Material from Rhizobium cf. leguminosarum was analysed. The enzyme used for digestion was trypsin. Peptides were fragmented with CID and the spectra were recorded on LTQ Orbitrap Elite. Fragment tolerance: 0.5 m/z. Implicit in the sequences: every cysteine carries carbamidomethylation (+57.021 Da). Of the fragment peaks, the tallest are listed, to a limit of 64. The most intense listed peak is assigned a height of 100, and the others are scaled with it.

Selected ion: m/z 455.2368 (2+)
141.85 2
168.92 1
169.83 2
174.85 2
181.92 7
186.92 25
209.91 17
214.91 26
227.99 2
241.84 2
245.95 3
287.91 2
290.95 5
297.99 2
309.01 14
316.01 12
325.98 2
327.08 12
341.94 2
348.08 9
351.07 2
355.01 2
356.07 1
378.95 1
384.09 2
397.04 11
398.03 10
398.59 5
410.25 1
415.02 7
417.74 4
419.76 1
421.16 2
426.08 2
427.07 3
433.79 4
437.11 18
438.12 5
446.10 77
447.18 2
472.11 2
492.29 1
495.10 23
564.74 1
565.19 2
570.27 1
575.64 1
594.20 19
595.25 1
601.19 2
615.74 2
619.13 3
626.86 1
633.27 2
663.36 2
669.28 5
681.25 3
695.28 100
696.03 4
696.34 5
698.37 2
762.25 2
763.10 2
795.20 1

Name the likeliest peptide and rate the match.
{"DVTVGFGSK": "almost certain, 99%"}

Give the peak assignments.
695.28 -> y7; 446.10 -> precursor-H2O++; 214.91 -> b2; 186.92 -> a2; 495.10 -> y5; 594.20 -> y6; 316.01 -> b3; 397.04 -> b4-H2O; 348.08 -> y7++; 415.02 -> b4; 290.95 -> y3; 619.13 -> b6; 601.19 -> b6-H2O; 595.25 -> y6 iso1

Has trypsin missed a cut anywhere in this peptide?
There are none.